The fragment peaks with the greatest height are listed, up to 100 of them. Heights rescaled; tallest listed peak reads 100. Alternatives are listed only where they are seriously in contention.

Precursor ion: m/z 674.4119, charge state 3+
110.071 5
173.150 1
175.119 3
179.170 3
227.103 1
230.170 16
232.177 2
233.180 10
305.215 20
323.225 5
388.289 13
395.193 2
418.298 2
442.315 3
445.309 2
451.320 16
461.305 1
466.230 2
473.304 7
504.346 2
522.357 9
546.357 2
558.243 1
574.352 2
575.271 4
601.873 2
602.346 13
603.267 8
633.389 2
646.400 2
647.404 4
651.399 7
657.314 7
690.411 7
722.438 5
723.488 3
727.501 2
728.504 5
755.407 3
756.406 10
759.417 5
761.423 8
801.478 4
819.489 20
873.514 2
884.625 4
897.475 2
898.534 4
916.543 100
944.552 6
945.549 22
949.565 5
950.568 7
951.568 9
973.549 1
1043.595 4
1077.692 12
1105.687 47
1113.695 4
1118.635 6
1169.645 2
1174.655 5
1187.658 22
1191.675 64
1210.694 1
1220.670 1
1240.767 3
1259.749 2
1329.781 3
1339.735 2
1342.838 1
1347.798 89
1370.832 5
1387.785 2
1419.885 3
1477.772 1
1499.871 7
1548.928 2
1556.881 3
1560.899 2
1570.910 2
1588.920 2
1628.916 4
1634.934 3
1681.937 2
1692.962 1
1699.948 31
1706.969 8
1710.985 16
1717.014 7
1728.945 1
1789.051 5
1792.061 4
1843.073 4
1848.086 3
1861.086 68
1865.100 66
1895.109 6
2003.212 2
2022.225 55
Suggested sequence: (tmtpro)-PAEAK(tmtpro)PPAEAK(tmtpro), confident, 99%
Mods: a TMTpro tag on the N-terminus, a TMTpro tag on K5 and a TMTpro tag on K11
Formula: C73[13C]21H156N16[15N]6O25
Calculated monoisotopic mass: 2020.2139 Da
Precursor mass error: +0.0 ppm
Share of listed intensity explained: 30%
Cleavages seen: 8 of 10
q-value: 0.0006
Measured neutral mass: 2020.214 Da
Termini: one end was not made by the enzyme
Order not shown by the fragments: P1-A2, A4-K5
Fragment ions:
y6 916.54
b5 1105.69
intact tag 305.22
y5 819.49
y1 451.32
b3 602.35
a5 1077.69
y2 522.36
b9 1499.87
y3 651.40
b2 473.30
y4 722.44
b8 1370.83
y5-H2O 801.48
y6-H2O 898.53
y8 1419.89
PPAEA internal 466.23
b10 1570.91
y9 1548.93
a3 574.35
y3-H2O 633.39
b6^2 601.87
a2 445.31
y2-H2O 504.35
PPAE internal 395.19
a8 1342.84

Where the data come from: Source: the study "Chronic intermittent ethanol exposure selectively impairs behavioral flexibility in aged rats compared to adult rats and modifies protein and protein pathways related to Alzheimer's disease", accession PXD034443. This one is from Rattus norvegicus. Sample details: material: hippocampus; time: young adult (8 weeks old at start); tmt mix: ethanol gavage and water gavage rats; fraction: 4. Digestion of the proteins employed trypsin. Acquisition instrument: Q Exactive HF.